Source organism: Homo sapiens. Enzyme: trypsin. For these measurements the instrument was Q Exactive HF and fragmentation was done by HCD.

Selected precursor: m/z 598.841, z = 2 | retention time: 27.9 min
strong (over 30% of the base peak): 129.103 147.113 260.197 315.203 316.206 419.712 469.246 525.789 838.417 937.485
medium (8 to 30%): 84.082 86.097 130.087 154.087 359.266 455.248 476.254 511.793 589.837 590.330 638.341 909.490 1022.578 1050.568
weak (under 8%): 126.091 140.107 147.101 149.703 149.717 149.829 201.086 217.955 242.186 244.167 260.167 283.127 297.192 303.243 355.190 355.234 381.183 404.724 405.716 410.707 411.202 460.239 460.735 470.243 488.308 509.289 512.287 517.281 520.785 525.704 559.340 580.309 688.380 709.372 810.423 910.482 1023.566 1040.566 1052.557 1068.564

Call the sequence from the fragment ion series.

The precursor ion (m/z 598.841, charge 2+) has a neutral mass of 1195.667 Da.

y ladder, starting at 19.018 for water plus a proton, read from the C-terminus:
y1 147.113: +128.095 = K
y2 260.197: +113.084 = L/I
y3 359.266: +99.069 = V
y4 488.308: +129.042 = E
y5 559.340: +71.032 = A
y6 688.380: +129.040 = E
y ion 1040.566: +352.186 = an open gap
Delta (MH+ - last y): 156.11 = R

Reading the b ions from the N-terminus, with a proton (1.007) as the start:
b ion 509.289: +508.282 = an open gap
b ion 638.341: +129.052 = E
b ion 709.372: +71.031 = A
b ion 838.417: +129.045 = E
b ion 937.485: +99.068 = V
b ion 1050.568: +113.083 = L/I
Final b -> MH+ less water: 128.10 = K

Sequence with mass gaps: R<gap 352.186>EAEVLK. Leu and Ile weigh the same, so both are written L.

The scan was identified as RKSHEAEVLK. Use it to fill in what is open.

352.186 Da is KSH, whose residues add up to 352.186.
Total: 1195.667 Da calculated, 1195.667 Da from the precursor.

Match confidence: 0.99
Interpreted peaks: 147.113 -> y1 | 260.197 -> y2 | 359.266 -> y3 | 488.308 -> y4 | 559.340 -> y5 | 688.380 -> y6 | 1040.566 -> y9 | 520.785 -> y9++ | 509.289 -> b4 | 638.341 -> b5 | 709.372 -> b6 | 355.190 -> b6++ | 838.417 -> b7 | 419.712 -> b7++ | 937.485 -> b8 | 469.246 -> b8++ | 1050.568 -> b9 | 525.789 -> b9++ | 129.103 -> y1-H2O | 130.087 -> y1-NH3 | 242.186 -> y2-H2O | 410.707 -> b7-H2O++ | 411.202 -> b7-NH3++ | 460.239 -> b8-H2O++ | 460.735 -> b8-NH3++ | 517.281 -> b9-NH3++ | 810.423 -> a7 | 909.490 -> a8 | 1022.578 -> a9 | 589.837 -> p-H2O++ | 590.330 -> p-NH3++ | 201.086 -> EA internal | 84.082 -> imm(K-NH3) | 86.097 -> imm(L/I)